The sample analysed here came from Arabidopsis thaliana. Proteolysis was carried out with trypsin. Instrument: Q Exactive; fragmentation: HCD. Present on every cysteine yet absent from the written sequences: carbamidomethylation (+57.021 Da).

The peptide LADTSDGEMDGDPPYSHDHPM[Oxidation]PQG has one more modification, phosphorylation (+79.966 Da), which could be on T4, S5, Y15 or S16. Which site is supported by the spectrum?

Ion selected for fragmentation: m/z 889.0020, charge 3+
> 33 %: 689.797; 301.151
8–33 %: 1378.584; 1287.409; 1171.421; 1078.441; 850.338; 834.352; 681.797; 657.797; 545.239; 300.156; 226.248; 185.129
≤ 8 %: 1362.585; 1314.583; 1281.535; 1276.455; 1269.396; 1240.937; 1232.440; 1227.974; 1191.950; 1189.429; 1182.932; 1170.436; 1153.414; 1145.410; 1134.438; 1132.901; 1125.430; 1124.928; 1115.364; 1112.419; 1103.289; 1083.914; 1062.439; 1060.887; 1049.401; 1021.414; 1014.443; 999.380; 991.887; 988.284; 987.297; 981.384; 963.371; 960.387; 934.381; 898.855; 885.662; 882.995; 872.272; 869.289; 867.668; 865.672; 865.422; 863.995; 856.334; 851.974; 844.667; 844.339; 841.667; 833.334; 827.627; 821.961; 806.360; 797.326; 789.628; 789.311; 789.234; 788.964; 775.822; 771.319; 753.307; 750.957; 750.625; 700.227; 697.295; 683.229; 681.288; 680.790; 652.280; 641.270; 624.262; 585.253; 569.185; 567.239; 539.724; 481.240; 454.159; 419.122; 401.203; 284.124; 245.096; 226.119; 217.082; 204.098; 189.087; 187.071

The modification lies on S5, hence LADTS[Phospho]DGEMDGDPPYSHDHPM[Oxidation]PQG. The modification must be on S5, not on T4, to fit b(4) at 401.203 and y(20)^2+ at 1132.901. The ion evidence from y(12)^2+ at 689.797, b(12) at 1287.409 and y(12) at 1378.584 matches a modified S5 and not a modification on Y15. When tested against y(12)^2+ at 689.797, b(12) at 1287.409 and y(12) at 1378.584, the placement at S5 holds and the placement at S16 does not.

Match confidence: high
Fragment assignments:
m/z 204.098: y(2)
m/z 301.151: y(3)
m/z 545.239: y(5)
m/z 797.326: y(7)
m/z 934.381: y(8)
m/z 1021.414: y(9)
m/z 1281.535: y(11)
m/z 641.270: y(11)^2+
m/z 1378.584: y(12)
m/z 689.797: y(12)^2+
m/z 775.822: y(14)^2+
m/z 833.334: y(15)^2+
m/z 898.855: y(16)^2+
m/z 963.371: y(17)^2+
m/z 991.887: y(18)^2+
m/z 1049.401: y(19)^2+
m/z 1132.901: y(20)^2+
m/z 1240.937: y(22)^2+
m/z 827.627: y(22)^3+
m/z 1276.455: y(23)^2+
m/z 185.129: b(2)
m/z 300.156: b(3)
m/z 401.203: b(4)
m/z 683.229: b(6)
m/z 869.289: b(8)
m/z 1115.364: b(10)
m/z 1287.409: b(12)
m/z 1060.887: b(19)^2+
m/z 1182.932: b(21)^2+
m/z 187.071: y(2)-NH3
m/z 284.124: y(3)-NH3
m/z 481.240: y(5)-CH4SO
m/z 1314.583: y(12)-CH4SO
m/z 657.797: y(12)-CH4SO^2+
m/z 680.790: y(12)-H2O^2+
m/z 681.288: y(12)-NH3^2+
m/z 1083.914: y(20)-H3PO4^2+
m/z 1134.438: y(21)-H3PO4^2+
m/z 1191.950: y(22)-H3PO4^2+
m/z 585.253: b(6)-H3PO4
m/z 771.319: b(8)-H3PO4
m/z 1189.429: b(12)-H3PO4
m/z 1269.396: b(12)-H2O
m/z 856.334: precursor-H3PO4^3+
m/z 867.668: precursor-CH4SO^3+
m/z 882.995: precursor-H2O^3+
m/z 189.087: DT-CO internal
m/z 217.082: DT internal
m/z 226.119: PQ internal
m/z 245.096: PM[Oxidation] internal
m/z 419.122: MDGD internal
m/z 697.295: PPYSHD internal